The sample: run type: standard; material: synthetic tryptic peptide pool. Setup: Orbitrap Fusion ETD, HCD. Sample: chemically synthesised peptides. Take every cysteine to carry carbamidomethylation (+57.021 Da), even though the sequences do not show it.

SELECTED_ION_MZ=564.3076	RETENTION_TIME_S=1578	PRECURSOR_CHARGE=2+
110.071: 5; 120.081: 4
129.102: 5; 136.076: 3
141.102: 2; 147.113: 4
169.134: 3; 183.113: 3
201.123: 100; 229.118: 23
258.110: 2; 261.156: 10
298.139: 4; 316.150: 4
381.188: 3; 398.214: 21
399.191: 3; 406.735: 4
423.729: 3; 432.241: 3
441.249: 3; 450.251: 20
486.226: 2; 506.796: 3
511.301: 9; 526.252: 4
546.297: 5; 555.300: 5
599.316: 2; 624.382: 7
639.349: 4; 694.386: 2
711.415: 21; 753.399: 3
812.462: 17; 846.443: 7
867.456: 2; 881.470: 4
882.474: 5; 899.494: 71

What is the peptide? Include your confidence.
1) DISTSLIHNK (99%)

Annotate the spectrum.
110.07 imm. H, 129.10 y1-H2O, 147.11 y1, 201.12 a2, 229.12 b2, 261.16 y2, 298.14 b3-H2O, 316.15 b3, 381.19 y3-NH3, 398.21 y3, 399.19 b4-H2O, 406.74 y7++, 441.25 y8-H2O++, 450.25 y8++, 506.80 y9++, 511.30 y4, 555.30 precursor-H2O++, 624.38 y5, 694.39 y6-NH3, 711.42 y6, 812.46 y7, 867.46 b8, 882.47 y8-NH3, 899.49 y8

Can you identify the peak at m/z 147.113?
The ion y1 gives the peak at m/z 147.113; it corresponds to the last residue (K), charge 1+.

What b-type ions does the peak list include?
b2, b3 and b8.

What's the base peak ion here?
The peak at m/z 201.123 comes from a2, that is, the first 2 residues (DI), charge 1+, minus CO.